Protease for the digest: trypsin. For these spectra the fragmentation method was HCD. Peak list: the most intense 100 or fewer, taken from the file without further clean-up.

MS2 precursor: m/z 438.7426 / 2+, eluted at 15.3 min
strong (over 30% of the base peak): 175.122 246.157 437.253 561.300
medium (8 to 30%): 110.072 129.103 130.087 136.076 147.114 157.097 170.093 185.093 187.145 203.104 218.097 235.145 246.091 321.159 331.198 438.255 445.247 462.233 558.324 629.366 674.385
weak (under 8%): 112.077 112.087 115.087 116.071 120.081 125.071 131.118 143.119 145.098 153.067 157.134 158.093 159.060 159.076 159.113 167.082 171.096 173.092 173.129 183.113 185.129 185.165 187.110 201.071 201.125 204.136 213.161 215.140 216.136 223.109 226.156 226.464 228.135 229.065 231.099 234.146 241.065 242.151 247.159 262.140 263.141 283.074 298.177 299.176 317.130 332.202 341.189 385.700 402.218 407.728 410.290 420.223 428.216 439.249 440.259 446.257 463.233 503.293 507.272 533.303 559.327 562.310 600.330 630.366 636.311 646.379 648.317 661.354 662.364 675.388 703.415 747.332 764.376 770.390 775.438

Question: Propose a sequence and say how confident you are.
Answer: TTIVTDAR - 0.99

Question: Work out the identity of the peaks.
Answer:
112.087 → imm. R-NH3
158.093 → y1-NH3
175.122 → y1
185.093 → b2-H2O
203.104 → b2
223.109 → y4-NH3(2+)
246.157 → y2
247.159 → y2 M+1
298.177 → b3-H2O
462.233 → y4
463.233 → y4 M+1
561.300 → y5
674.385 → y6
675.388 → y6 M+1
775.438 → y7

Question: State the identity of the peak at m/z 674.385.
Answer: At m/z 674.385 the ion is y6, which denotes the last 6 residues (IVTDAR), charge 1+.

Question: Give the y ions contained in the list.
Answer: y1, y2, y4, y5, y6 and y7.

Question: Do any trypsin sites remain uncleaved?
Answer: Missed cleavages: none.

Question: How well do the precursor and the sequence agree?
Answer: m/z (calc) = 438.7429; error = -0.7 ppm.